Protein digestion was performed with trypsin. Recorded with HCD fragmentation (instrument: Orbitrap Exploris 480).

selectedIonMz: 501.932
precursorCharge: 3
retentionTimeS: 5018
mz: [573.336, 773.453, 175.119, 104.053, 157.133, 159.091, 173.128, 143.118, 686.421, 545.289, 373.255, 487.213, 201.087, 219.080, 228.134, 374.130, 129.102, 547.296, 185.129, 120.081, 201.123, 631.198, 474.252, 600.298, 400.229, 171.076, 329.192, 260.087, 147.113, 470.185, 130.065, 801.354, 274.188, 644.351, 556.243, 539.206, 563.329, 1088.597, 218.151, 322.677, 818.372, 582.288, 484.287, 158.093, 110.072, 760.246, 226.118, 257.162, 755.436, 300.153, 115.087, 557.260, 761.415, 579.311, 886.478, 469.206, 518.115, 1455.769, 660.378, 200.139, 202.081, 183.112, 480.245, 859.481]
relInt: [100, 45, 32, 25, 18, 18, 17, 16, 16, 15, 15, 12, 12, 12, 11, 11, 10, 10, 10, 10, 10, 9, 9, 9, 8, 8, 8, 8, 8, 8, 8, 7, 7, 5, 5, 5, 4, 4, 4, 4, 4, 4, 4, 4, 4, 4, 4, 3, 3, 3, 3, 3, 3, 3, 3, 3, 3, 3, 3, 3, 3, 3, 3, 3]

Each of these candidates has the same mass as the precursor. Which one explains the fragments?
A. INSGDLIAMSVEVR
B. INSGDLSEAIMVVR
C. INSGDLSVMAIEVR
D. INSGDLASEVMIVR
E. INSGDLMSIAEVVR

(E)

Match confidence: 99%
Fragment matches: 175.119 is y1, 274.188 is y2, 373.255 is y3, 573.336 is y5, 686.421 is y6, 773.453 is y7, 228.134 is b2, 487.213 is b5, 600.298 is b6, 818.372 is b8, 158.093 is y1-NH3, 257.162 is y2-NH3, 484.287 is y4-H2O, 755.436 is y7-H2O, 886.478 is y8-H2O, 469.206 is b5-H2O, 470.185 is b5-NH3, 582.288 is b6-H2O, 801.354 is b8-NH3, 200.139 is a2, 157.133 is internal IA-CO, 173.128 is internal SI-CO, 183.112 is internal SI-H2O, 185.129 is internal IA, 201.087 is internal AE, 201.123 is internal SI, 202.081 is internal NS, 219.080 is internal MS, 260.087 is internal SGD, 300.153 is internal AEV, 374.130 is internal NSGD, 104.053 is Imm-M